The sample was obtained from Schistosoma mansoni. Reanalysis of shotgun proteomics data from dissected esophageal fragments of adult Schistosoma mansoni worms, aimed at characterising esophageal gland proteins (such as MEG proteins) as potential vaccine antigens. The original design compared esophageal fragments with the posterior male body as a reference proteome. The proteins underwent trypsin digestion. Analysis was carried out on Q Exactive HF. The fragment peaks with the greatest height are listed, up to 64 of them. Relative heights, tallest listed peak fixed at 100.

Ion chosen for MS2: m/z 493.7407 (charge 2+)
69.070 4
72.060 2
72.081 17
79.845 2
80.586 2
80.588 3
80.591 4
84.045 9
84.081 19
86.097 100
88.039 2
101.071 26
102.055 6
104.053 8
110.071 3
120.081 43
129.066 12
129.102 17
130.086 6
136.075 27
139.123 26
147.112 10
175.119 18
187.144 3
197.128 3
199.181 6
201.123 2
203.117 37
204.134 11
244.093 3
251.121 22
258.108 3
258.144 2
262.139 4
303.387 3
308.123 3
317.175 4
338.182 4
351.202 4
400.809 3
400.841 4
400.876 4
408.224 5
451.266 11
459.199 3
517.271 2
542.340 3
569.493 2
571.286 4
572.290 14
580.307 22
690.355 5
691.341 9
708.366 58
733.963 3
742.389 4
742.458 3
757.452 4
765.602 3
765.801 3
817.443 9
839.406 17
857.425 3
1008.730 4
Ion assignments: 175.119 = y1 +R; 338.182 = y2 +Y; 451.266 = y3 +L; 580.307 = y4 +E; 708.366 = y5 +Q; 839.406 = y6 +M; 690.355 = y5-H2O; 691.341 = y5-NH3; 251.121 = a2; 258.108 = int. QE; 84.045 = immonium E-H2O; 86.097 = immonium L/I; 101.071 = immonium Q; 102.055 = immonium E; 104.053 = immonium M; 120.081 = immonium F; 136.075 = immonium Y
Candidate sequences:
* FMQELYR - confident, 99%
Modifications: none; Elemental formula: C45H67N11O12S; Monoisotopic mass: 985.4691 Da; Cleavages seen: 6 of 6; Residues the ladder does not order: none